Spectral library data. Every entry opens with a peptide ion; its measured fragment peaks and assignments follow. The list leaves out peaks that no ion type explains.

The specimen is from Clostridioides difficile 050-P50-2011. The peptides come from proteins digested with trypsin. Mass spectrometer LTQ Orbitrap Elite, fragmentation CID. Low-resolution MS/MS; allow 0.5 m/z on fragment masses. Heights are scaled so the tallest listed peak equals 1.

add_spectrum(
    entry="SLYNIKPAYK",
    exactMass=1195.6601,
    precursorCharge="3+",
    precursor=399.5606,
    mz=[173.1,201.1,381.3,499.0,555.6],
    intensity=[0.12,0.05,0.04,1.00,0.04],
    annotation=["a_2","b_2","y_3","y_8++","y_9++"]
)
Confidence in the match: 0.99